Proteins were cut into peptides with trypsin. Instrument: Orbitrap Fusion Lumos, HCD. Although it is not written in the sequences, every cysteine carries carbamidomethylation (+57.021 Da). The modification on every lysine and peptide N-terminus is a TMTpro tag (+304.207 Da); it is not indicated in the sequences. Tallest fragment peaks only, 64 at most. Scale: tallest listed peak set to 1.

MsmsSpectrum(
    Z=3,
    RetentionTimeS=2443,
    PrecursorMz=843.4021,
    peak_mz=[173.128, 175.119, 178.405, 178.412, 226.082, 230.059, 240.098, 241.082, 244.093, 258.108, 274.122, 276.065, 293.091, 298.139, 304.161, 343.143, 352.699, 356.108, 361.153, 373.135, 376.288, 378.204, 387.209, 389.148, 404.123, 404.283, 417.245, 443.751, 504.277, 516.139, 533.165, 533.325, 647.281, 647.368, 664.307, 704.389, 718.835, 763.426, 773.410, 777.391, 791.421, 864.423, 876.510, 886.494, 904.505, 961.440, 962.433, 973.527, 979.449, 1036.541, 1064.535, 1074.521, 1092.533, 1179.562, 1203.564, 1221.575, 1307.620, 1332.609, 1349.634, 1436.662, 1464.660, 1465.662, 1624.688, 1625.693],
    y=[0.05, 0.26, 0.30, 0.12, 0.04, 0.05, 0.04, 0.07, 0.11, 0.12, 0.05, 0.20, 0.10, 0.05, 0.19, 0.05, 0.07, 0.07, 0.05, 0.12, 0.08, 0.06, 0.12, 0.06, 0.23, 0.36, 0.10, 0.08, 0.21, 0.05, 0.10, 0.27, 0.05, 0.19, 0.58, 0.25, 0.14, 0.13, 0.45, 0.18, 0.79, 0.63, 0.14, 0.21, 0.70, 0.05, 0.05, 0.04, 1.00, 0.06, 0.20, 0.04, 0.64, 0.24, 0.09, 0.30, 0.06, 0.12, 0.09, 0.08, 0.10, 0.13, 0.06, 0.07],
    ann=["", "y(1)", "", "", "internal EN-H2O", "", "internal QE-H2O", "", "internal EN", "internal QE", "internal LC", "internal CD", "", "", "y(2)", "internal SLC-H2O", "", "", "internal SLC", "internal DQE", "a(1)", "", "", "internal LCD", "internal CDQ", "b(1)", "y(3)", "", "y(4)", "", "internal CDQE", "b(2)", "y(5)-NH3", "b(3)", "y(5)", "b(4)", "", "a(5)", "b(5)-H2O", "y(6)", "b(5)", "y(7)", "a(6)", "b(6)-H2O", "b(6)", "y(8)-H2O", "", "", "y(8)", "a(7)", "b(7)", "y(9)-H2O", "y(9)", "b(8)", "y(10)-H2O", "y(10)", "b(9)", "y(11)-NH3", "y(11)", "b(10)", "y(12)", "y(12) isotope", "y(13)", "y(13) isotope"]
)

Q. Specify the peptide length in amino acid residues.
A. It has 19 residues.

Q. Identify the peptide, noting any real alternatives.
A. VENGSLCDQEIDSICSIER, 0.99

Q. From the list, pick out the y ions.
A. y1, y2, y3, y4, y5, y6, y7, y8, y9, y10, y11, y12 and y13.

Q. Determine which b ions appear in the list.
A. b1, b2, b3, b4, b5, b6, b7, b8, b9 and b10.

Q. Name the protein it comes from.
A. Phosphatidylinositol 3,4,5-trisphosphate 3-phosphatase and dual-specificity protein phosphatase PTEN (PTEN, P60484), residues 290 to 308.